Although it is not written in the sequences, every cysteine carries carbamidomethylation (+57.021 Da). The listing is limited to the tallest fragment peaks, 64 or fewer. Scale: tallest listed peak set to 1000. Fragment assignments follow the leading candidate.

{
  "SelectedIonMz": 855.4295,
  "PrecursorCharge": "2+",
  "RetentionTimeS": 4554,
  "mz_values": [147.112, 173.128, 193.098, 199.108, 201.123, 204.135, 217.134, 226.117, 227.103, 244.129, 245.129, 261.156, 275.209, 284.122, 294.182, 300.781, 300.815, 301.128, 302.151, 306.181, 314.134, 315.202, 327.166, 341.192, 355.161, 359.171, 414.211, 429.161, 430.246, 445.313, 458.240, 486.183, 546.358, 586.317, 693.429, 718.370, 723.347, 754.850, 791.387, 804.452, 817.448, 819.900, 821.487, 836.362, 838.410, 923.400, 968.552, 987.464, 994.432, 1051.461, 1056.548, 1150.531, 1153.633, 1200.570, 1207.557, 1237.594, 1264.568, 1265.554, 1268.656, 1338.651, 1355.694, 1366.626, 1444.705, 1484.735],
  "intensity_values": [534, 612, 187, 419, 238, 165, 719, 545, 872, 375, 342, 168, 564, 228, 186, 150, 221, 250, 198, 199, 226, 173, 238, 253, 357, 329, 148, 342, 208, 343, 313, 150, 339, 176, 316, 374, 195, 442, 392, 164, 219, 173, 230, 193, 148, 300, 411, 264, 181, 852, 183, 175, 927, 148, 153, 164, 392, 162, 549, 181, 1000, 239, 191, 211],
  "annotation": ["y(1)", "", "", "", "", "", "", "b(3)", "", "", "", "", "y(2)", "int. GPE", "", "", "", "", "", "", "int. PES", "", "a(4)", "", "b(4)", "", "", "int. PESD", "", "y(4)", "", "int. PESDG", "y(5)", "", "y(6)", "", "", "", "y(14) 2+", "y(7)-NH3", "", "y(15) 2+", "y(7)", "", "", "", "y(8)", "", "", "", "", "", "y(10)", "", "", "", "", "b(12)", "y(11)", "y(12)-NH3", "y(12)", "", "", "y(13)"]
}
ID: AGPESDGQFQFTGIKK (confidence 0.99)
Mods: none | Molecular formula: C76H116N20O25 | Error: +1.4 ppm | Intensity explained: 42% | Cleavages seen: 13 of 15 | Order taken from the database: G7-Q8, G13-I14

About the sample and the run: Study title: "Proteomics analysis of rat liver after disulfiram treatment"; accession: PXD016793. Origin (species): Rattus norvegicus. Proteolysis: trypsin. Which instrument and fragmentation? Q Exactive and HCD.